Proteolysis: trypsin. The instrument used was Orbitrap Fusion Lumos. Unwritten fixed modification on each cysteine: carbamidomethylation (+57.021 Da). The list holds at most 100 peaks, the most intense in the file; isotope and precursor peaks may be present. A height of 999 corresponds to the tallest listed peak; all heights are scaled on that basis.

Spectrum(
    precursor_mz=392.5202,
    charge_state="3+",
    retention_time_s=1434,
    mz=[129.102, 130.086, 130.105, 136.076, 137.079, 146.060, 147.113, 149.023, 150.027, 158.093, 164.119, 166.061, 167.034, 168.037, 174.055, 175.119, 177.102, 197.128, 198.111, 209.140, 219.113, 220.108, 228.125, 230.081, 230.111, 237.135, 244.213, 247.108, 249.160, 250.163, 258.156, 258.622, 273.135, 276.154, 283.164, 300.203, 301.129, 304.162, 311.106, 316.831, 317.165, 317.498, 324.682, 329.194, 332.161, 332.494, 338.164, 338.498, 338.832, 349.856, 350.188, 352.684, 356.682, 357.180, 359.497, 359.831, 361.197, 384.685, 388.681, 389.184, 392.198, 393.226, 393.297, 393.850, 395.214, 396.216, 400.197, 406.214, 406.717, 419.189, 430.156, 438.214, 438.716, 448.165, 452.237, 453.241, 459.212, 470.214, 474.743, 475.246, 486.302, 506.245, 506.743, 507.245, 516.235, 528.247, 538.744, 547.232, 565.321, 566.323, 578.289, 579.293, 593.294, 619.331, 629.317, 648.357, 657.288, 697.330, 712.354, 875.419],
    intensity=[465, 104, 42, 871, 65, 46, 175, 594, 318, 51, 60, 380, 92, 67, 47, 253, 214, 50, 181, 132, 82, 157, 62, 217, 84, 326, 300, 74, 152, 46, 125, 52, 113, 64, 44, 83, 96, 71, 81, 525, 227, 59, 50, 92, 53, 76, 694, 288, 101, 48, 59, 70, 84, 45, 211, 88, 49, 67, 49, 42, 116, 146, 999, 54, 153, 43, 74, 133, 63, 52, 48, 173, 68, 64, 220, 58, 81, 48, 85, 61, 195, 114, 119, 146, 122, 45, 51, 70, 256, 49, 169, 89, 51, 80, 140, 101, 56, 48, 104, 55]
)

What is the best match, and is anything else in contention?
VHYM(+15.99)LGHM(+15.99)R
Posterior probability: 99%

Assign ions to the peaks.
136.076: imm Y
137.079: imm Y M+1
158.093: y(1)-17
175.119: y(1)
198.111: y(3)-64^2+
209.140: a(2)
230.111: y(3)^2+
237.135: b(2)
258.156: y(2)-64
258.622: y(4)^2+
356.682: y(6)-64^2+
357.180: y(6)-64^2+ M+1
359.497: y(8)^3+
359.831: y(8)^3+ M+1
388.681: y(6)^2+
389.184: y(6)^2+ M+1
395.214: y(3)-64
396.216: y(3)-64 M+1
400.197: b(3)
438.214: y(7)-64^2+
438.716: y(7)-64^2+ M+1
448.165: int HYM(+15.99)
452.237: y(4)-64
453.241: y(4)-64 M+1
459.212: y(3)
470.214: y(7)^2+
506.743: y(8)-64^2+
507.245: y(8)-64^2+ M+1
516.235: y(4)
538.744: y(8)^2+
547.232: b(4)
565.321: y(5)-64
566.323: y(5)-64 M+1
629.317: y(5)
712.354: y(6)-64
875.419: y(7)-64